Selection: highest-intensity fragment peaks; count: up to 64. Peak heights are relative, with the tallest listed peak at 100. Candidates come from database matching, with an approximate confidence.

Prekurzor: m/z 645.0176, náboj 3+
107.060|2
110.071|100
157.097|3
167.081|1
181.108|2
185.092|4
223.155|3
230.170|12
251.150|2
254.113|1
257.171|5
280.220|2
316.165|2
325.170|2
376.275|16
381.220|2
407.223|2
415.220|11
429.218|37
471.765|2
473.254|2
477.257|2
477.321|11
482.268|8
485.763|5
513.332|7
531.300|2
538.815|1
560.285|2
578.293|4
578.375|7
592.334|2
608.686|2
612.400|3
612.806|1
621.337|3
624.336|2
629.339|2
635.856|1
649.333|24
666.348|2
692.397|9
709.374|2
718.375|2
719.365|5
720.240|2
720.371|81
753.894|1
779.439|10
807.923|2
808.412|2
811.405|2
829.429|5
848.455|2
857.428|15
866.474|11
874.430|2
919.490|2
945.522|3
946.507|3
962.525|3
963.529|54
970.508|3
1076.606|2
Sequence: (tmt)-SSSSAAHLPSSNTTK(tmt) (99%)
PTMs: a TMT 6/10/11-plex tag on the N-terminus and a TMT 6/10/11-plex tag on K15
Formula: C75[13C]8H139N21[15N]2O29
Calculated monoisotopic mass: 1932.0318 Da
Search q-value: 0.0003
Protein: non-specific serine/threonine protein kinase (NRK, A0A8V0YFH4)
Location: 536-550
Taxon: Gallus gallus
Measured neutral mass: 1932.031 Da
Labelled peaks: 110.07 imm(H), 157.10 int PS-CO, 167.08 int PS-H2O, 185.09 int PS, 223.16 int HL-CO, 230.17 tag ion, 251.15 int HL, 376.28 y1, 381.22 y5-H2O²⁺, 429.22 b7²⁺, 473.25 b3-H2O, 477.32 y2, 482.27 y7²⁺, 485.76 b8²⁺, 538.82 y8²⁺, 560.29 b4-H2O, 578.29 b4, 578.38 y3, 621.34 a5, 649.33 b5, 720.37 b6, 779.44 y5, 829.43 a7, 848.46 y6-H2O, 857.43 b7, 866.47 y6, 945.52 y7-H2O, 946.51 y7-NH3, 963.53 y7, 970.51 b8, 1076.61 y8

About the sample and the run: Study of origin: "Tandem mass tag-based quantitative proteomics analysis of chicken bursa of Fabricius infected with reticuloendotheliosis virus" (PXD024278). The biological material was derived from Gallus gallus. Experimental condition: strain: specific-pathogen-free chicken; material: bursa of Fabricius; fraction: 5. Proteins were digested with trypsin. Tandem mass spectra were obtained on Q Exactive Plus by means of HCD fragmentation.